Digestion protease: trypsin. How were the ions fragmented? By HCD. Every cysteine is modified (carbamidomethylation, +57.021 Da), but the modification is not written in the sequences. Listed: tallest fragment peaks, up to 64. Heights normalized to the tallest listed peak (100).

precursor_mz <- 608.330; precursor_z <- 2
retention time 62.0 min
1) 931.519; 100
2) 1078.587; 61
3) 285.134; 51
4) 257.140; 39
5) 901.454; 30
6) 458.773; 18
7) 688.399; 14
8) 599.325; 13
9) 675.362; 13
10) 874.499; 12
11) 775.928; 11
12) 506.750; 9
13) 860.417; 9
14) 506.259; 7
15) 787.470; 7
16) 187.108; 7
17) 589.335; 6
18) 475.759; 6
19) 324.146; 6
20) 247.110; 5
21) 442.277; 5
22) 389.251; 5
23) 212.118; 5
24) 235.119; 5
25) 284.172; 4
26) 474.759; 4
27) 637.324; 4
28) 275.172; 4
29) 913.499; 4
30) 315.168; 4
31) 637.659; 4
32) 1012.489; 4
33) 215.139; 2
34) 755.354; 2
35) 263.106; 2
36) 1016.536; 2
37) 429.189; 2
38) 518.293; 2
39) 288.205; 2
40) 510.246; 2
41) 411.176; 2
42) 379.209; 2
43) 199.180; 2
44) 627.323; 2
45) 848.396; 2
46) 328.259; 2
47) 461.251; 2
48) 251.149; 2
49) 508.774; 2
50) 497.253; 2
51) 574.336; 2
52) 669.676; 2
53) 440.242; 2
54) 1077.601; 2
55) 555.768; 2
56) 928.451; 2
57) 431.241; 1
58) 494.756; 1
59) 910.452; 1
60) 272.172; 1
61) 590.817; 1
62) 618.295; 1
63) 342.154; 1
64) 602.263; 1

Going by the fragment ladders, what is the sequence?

The precursor has m/z 608.330 and charge 2+, which gives a neutral mass of 1214.645 Da.

Stepping through the y ions from the C-terminus, beginning from water plus a proton (19.018):
y2 288.205: +269.187 = a mass that would fit L/I + R
y3 389.251: +101.046 = T
y4 518.293: +129.042 = possibly E
y5 589.335: +71.042 = A
y6 688.399: +99.064 = V
y7 787.470: +99.071 = V
y8 874.499: +87.029 = S
y9 931.519: +57.020 = G
y10 1078.587: +147.068 = F
The whole peptide (MH+) lies 137.07 above the last y ion, matching H

b ions: N-terminus first, starting mass one proton (1.007):
b2 285.134: +284.127 = a mass that would fit F + H
b3 342.154: +57.020 = G
b4 429.189: +87.035 = S
b6 627.323: +198.134 = possibly V + V
b? 928.451: +301.128 = a gap (residues unknown)
The whole peptide (MH+ - H2O) lies 269.19 above the last b ion, matching a mass that would fit L/I + R

Result: HFGSVVA(129.042 Da)T(269.187 Da), incomplete where a mass is shown.

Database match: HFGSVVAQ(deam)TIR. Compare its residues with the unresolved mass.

Q(deam) accounts for the 129.042 gap (calc. 129.043).
IR accounts for the 269.187 gap (calc. 269.185).
Peptide mass: 1214.641 Da (calculated).

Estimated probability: 99%
Matched peaks:
931.52: y9
1078.59: y10
285.13: b2
257.14: a2
688.40: y6
599.33: p-H2O²⁺
874.50: y8
787.47: y7
187.11: internal SV
589.34: y5
324.15: b3-H2O
389.25: y3
215.14: internal TI
429.19: b4
518.29: y4
288.21: y2
510.25: b5-H2O
411.18: b4-H2O
627.32: b6
928.45: b9
342.15: b3